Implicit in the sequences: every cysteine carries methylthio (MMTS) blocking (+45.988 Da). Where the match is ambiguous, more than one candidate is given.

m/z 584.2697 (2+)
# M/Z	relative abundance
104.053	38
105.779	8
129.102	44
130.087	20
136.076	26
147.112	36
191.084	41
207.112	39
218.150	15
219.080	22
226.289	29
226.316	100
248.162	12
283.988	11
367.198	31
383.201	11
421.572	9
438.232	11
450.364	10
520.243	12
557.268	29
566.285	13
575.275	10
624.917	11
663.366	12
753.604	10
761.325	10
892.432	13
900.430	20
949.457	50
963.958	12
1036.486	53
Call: MSGDNSSQLTK (99%)
Modified residues: none | Formula: C45H78N14O20S | Error: +0.9 ppm | Cleavages seen: 6 of 10 | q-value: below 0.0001 | Organism: Homo sapiens | Observed mass: 1166.525 Da | Order taken from the database: D4-N5, S6-L9
Fragment annotation: immonium M at 104.053; y1-H2O at 129.102; y1-NH3 at 130.087; y1 at 147.112; a2 at 191.084; b2 at 219.080; y2 at 248.162; y6 at 663.366; y8 at 892.432; y9 at 949.457; y10 at 1036.486

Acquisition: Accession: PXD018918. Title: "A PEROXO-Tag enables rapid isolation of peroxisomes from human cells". In terms of species, the sample is from Homo sapiens. Experimental condition: strain: HEK293T; material: whole-cell lysate; extract: none (whole-cell digest); pool: Control-PEROXO and HA-PEROXO cells combined, high pH fractionated. Protease for the digest: trypsin. Acquired on Q Exactive HF-X.